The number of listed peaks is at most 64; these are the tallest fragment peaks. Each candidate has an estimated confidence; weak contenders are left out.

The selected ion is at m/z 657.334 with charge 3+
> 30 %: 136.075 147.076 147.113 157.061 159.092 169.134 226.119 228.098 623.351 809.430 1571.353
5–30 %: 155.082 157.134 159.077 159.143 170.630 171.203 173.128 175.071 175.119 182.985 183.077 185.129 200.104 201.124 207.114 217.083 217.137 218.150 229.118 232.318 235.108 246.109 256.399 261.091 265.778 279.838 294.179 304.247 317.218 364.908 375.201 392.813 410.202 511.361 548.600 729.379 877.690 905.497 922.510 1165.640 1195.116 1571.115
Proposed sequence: SSALMEWDKIWSFNKK - probable
PTMs: none
Calculated mass: 1968.9768 Da
Share of listed intensity explained: 54%
Backbone bonds with an ion: 7 of 15
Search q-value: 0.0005
Protein match: Proline--tRNA ligase (A0A3Q0KMZ1)
Residues: 467-482
Organism: Schistosoma mansoni
Stretches of unproven order: L4-W7, D8-K9, S12-K15
Peaks accounted for:
mz,ion
147.08,a2
147.11,y1
157.06,b2-H2O
157.13,int. AL-CO
159.08,int. SA
159.09,immonium W
175.07,b2
185.13,int. AL
207.11,int. SF-CO
228.10,b3-H2O
235.11,int. SF
246.11,b3
261.09,int. ME
623.35,y5
809.43,y6
922.51,y7
1165.64,y9

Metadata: organism=Schistosoma mansoni. Recorded for this sample: material: esophageal fragment; time: adult, 45 days after mouse infection. Digested with trypsin.